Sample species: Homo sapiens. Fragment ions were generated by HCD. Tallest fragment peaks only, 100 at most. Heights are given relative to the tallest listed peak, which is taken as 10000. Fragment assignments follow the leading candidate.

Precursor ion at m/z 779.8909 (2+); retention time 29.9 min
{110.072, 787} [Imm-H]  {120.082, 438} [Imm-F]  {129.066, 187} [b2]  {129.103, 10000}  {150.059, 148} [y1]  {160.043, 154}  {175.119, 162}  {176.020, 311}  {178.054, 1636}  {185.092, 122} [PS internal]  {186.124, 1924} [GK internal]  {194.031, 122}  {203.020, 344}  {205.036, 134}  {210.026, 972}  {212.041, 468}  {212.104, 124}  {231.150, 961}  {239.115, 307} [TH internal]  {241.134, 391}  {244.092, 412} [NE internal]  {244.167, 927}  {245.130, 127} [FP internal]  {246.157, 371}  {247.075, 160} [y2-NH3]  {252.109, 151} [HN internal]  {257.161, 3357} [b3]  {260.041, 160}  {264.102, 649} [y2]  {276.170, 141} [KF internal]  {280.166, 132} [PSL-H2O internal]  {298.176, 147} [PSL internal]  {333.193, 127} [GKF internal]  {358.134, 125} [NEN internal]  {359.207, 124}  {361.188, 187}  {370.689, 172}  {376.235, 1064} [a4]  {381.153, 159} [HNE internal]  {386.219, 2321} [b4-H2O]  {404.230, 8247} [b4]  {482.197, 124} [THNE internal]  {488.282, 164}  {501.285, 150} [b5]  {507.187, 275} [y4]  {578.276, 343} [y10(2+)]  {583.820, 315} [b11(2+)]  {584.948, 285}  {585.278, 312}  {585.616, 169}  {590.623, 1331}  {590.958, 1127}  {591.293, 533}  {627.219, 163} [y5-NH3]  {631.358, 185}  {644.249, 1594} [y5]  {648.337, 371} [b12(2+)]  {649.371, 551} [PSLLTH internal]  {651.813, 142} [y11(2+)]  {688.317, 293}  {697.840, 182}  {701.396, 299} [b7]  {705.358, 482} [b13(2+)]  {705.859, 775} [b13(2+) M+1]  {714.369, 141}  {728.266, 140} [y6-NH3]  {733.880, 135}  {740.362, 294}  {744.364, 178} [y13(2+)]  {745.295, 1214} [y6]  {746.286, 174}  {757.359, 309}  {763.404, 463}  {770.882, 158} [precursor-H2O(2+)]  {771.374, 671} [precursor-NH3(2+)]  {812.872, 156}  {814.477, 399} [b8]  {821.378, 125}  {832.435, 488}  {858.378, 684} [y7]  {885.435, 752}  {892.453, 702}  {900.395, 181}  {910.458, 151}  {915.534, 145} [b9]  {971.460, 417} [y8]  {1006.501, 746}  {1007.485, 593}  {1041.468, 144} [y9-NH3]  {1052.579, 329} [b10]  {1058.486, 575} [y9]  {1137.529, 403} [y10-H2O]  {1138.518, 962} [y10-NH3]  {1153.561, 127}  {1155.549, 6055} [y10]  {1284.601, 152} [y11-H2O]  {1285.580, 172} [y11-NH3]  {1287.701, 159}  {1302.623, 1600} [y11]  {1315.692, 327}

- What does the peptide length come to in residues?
  The peptide is 14 residues long.

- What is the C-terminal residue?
  M, methionine.

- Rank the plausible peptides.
  AGKFPSLLTHNENM
Match probability: 99%
Runners-up: none found

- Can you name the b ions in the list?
  b2, b3, b4, b5, b7, b8, b9, b10, b11, b12 and b13.